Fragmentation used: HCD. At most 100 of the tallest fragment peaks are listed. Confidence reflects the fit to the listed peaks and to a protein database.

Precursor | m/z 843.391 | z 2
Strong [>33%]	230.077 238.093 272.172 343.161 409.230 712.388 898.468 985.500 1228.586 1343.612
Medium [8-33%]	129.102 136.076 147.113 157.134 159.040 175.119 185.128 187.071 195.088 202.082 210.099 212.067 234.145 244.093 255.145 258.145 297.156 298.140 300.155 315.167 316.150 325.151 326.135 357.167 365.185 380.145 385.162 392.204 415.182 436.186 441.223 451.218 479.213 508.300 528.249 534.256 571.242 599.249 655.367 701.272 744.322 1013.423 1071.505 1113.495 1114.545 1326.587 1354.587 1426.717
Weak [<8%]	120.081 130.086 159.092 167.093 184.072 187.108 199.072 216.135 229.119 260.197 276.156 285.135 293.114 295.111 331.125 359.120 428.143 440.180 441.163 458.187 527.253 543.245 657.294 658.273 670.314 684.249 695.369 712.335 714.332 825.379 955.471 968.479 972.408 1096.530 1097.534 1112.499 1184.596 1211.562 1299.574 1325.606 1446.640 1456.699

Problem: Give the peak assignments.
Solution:
175.12 y1
272.17 y2
409.23 y3
508.30 y4
655.37 y5
712.39 y6
898.47 y7
985.50 y8
1114.55 y9
1228.59 y10
1343.61 y11
1456.70 y12
159.04 b1
230.08 b2
343.16 b3
458.19 b4
701.27 b6
255.15 y2-17
392.20 y3-17
695.37 y6-17
441.22 y7-17^2+
968.48 y8-17
1096.53 y9-18
1211.56 y10-17
1325.61 y11-18
1326.59 y11-17
212.07 b2-18
325.15 b3-18
440.18 b4-18
684.25 b6-17
202.08 a2
315.17 a3
157.13 internal AL-28
185.13 internal AL
229.12 internal LD
244.09 internal NE
300.16 internal ALD
331.13 internal NES
359.12 internal DNE
120.08 immonium F
159.09 immonium W
1097.53 y9-18 M+1

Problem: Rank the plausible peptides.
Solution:
1. [Carbamyl]-DALDNESWGFVHPR (0.99)

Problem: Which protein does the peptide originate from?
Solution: Reticulophagy regulator 3 (RETREG3, Q86VR2), residues 120 to 133.